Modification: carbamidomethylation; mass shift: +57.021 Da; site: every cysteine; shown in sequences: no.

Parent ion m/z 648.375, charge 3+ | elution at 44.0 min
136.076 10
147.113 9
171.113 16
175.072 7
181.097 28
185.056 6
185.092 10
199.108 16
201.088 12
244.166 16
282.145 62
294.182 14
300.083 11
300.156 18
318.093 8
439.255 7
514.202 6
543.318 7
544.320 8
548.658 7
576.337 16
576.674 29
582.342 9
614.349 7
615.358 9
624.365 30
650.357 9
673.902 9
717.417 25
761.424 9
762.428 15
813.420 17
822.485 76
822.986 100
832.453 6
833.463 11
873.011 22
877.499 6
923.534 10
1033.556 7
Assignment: PTTPLSVGTIVPPPRPASR - 90%
Calculated monoisotopic mass: 1942.1000 Da
Matched intensity: 66%
Source protein: F-BAR domain only protein 2 (FCHO2, Q0JRZ9)
Position in protein: 451-469
Protein's organism: Homo sapiens
Residues whose order the peaks leave open: P4-L5, G8-V11, P12-R19
Annotation: a2 at 171.113, b2-H2O at 181.097, b2 at 199.108, b3-H2O at 282.145, int VPP at 294.182, b3 at 300.156, y8 2+ at 439.255, y16 3+ at 548.658, y17 3+ at 582.342, y12-H2O 2+ at 615.358, y12 2+ at 624.365, y13 2+ at 673.902, y14 2+ at 717.417, y16 2+ at 822.485, y16 2+ 13C at 822.986, y17 2+ at 873.011, y8 at 877.499, y18 2+ at 923.534

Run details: The material is from Homo sapiens. The proteins were cleaved with trypsin. Fragmentation was carried out by HCD.